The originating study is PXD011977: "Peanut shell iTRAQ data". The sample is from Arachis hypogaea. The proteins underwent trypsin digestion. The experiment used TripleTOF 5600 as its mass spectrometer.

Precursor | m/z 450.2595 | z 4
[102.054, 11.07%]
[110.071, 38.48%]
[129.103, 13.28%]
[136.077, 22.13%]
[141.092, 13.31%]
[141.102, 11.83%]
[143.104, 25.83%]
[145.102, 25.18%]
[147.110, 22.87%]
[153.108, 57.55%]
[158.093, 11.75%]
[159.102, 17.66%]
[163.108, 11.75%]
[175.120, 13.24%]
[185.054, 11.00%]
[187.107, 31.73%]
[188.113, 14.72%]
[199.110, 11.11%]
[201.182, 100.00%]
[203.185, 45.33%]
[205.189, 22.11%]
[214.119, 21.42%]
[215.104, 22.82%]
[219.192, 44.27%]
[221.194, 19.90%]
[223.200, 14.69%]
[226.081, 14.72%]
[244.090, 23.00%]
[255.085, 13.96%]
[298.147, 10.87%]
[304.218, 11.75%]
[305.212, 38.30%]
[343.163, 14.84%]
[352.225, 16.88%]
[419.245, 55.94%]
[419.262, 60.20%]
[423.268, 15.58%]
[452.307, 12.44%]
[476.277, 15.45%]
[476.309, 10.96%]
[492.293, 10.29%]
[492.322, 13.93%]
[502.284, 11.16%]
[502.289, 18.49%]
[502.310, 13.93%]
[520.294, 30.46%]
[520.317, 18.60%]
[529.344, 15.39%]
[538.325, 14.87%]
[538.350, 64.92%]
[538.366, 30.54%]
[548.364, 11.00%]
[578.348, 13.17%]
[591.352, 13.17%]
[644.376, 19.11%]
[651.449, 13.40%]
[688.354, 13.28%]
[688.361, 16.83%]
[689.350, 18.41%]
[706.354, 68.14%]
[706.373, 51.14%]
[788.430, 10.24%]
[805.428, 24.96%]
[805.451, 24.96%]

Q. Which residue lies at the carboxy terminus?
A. K, that is, lysine.

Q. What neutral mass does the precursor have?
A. (m/z − 1.00728) × 4 = 1797.009 Da.

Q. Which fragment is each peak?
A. 102.05 immonium E, 305.21 intact tag, 419.26 b1, 502.29 b2-H2O, 520.29 b2, 538.33 y7-NH3(2+), 538.35 y2, 688.35 b4-H2O, 689.35 b4-NH3, 706.37 b4, 805.43 b5

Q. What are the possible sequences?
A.
- (itraq8)-NTADVVNELSK(itraq8) (99%)

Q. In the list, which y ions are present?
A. y2.

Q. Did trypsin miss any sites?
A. Missed sites: 0.